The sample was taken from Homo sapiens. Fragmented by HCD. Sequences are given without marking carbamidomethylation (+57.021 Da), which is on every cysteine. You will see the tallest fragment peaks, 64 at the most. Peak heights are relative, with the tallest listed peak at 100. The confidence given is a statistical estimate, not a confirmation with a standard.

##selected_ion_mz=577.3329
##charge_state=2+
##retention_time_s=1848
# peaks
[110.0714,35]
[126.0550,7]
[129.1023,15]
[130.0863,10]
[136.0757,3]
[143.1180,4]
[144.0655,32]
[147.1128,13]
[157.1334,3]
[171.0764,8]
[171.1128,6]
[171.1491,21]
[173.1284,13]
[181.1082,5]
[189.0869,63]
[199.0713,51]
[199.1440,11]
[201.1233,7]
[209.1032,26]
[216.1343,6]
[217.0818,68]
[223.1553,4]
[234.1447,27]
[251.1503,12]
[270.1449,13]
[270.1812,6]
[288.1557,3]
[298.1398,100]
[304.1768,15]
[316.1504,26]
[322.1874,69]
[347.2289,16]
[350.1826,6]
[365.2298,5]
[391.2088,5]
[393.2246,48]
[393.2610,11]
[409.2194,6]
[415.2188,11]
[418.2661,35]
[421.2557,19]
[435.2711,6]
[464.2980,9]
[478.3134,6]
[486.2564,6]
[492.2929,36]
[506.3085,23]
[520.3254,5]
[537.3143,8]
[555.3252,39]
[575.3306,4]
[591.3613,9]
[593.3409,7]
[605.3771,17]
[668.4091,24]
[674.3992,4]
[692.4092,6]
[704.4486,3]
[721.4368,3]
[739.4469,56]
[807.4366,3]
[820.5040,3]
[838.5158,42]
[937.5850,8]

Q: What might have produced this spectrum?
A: DTVVALHALSK - 99%

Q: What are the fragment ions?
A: 110.0714 (imm. H), 129.1023 (y1-H2O), 130.0863 (y1-NH3), 143.1180 (int(VA-CO)), 147.1128 (y1), 171.1128 (int(VA)), 171.1491 (int(VV-CO)), 173.1284 (int(TV-CO)), 181.1082 (int(HA-CO)), 189.0869 (a2), 199.0713 (b2-H2O), 199.1440 (int(VV)), 201.1233 (int(TV)), 209.1032 (int(HA)), 216.1343 (y2-H2O), 217.0818 (b2), 223.1553 (int(LH-CO)), 234.1447 (y2), 251.1503 (int(LH)), 270.1812 (int(VVA)), 288.1557 (a3), 298.1398 (b3-H2O), 316.1504 (b3), 322.1874 (int(ALH)), 347.2289 (y3), 393.2246 (int(ALHA)), 409.2194 (int(HALS)), 415.2188 (b4), 418.2661 (y4), 421.2557 (int(VALH)), 435.2711 (int(LHAL)), 486.2564 (b5), 537.3143 (y5-H2O), 555.3252 (y5), 668.4091 (y6), 721.4368 (y7-H2O), 739.4469 (y7), 807.4366 (b8), 820.5040 (y8-H2O), 838.5158 (y8), 937.5850 (y9)